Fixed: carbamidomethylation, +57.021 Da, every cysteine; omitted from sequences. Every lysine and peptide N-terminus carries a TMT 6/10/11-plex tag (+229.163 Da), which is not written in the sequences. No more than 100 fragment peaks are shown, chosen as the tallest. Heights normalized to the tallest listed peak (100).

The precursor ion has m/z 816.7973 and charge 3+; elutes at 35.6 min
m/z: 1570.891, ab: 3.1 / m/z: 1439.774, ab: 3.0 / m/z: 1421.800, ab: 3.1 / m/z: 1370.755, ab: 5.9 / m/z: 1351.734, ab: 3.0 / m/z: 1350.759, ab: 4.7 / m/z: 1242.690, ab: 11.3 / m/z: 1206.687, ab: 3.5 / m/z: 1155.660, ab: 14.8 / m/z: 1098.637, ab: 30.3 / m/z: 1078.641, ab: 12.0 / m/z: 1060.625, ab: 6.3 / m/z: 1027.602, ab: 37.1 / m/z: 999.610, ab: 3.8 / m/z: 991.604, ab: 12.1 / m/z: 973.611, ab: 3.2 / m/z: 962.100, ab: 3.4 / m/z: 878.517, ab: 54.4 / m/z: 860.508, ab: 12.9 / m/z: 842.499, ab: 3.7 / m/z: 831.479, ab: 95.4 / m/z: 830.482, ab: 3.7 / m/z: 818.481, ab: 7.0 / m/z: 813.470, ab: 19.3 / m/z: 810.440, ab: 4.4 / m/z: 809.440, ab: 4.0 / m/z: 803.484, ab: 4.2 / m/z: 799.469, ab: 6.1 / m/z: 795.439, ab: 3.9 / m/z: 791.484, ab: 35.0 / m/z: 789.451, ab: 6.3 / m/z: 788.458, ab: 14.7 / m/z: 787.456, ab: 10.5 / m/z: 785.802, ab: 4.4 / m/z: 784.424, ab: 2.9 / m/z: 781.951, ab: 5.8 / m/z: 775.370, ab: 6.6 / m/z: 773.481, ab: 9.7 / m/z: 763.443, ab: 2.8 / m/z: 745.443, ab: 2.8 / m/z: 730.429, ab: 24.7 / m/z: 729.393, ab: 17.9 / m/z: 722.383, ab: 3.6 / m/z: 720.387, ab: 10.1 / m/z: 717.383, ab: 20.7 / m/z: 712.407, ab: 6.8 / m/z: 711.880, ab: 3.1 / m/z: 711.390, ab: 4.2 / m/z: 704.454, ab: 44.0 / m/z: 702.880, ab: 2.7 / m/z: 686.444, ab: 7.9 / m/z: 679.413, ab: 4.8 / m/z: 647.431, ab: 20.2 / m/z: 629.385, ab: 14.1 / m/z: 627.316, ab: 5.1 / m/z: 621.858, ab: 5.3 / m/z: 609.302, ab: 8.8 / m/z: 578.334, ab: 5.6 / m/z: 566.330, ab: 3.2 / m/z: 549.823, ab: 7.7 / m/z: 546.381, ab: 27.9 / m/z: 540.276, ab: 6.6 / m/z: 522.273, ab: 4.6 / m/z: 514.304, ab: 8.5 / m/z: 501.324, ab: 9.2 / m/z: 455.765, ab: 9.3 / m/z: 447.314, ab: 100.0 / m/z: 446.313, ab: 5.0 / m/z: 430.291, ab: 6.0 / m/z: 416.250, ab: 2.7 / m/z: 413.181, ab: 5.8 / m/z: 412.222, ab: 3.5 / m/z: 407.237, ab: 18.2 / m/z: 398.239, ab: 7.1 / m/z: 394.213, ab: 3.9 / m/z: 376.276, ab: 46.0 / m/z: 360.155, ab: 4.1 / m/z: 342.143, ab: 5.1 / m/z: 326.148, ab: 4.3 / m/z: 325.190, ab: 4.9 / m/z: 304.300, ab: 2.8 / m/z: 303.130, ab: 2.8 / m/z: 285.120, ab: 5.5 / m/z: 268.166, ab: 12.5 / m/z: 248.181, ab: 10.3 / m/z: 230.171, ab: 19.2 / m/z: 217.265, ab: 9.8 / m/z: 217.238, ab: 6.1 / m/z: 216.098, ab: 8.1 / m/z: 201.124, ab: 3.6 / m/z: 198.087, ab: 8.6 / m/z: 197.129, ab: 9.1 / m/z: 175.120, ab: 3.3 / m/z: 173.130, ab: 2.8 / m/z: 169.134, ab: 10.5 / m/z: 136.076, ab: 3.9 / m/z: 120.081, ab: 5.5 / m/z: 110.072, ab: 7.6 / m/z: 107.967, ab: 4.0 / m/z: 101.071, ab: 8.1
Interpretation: SIAQTTPVAGSQSLSSGTVAK
Posterior probability: 99%
Mods: only the fixed ones | Elemental formula: C99[13C]8H184N26[15N]2O36 | Precursor mass error: +2.6 ppm | Cleavages seen: 18 of 20 | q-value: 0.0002 | Precursor neutral mass: 2447.370 Da | Residues the ladder does not order: S1-I2, P7-V8
Identified fragments: 447.314 -> y2 | 831.479 -> b6 | 878.517 -> y7 | 376.276 -> y1 | 704.454 -> y5 | 1027.602 -> b8 | 791.484 -> y6 | 1098.637 -> b9 | 546.381 -> y3 | 730.429 -> b5 | 647.431 -> y4 | 813.470 -> b6-H2O | 230.171 -> tag ion | 1155.660 -> b10 | 629.385 -> b4 | 860.508 -> y7-H2O | 268.166 -> int PVA | 991.604 -> y8 | 1078.641 -> y9 | 1242.690 -> b11 | 169.134 -> int PV-CO | 773.481 -> y6-H2O | 501.324 -> b3 | 197.129 -> int PV | 198.087 -> int SQ-H2O | 216.098 -> int SQ | 101.071 -> Q immonium | 686.444 -> y5-H2O | 712.407 -> b5-H2O | 540.276 -> int PVAGSQ | 1060.625 -> y9-H2O | 430.291 -> b2 | 1370.755 -> b12 | 285.120 -> int SQS-H2O | 325.190 -> int PVAG | 1350.759 -> y12 | 803.484 -> a6 | 711.390 -> y13 2+ | 360.155 -> int GSQS | 999.610 -> a8 | 201.124 -> int SL | 1206.687 -> y10 | 412.222 -> int PVAGS | 1570.891 -> b14 | 1421.800 -> y13 | 1439.774 -> b13-H2O | 303.130 -> int SQS | 173.130 -> int SL-CO | 702.880 -> y13-NH3 2+

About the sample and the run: The sample was sourced from Rattus norvegicus. Experimental condition: material: adenohypophysis; multiplexed conditions: negative control and GnRH (gonadorelin) treated. The enzyme used for digestion was trypsin. Recorded with HCD fragmentation (instrument: Q Exactive HF).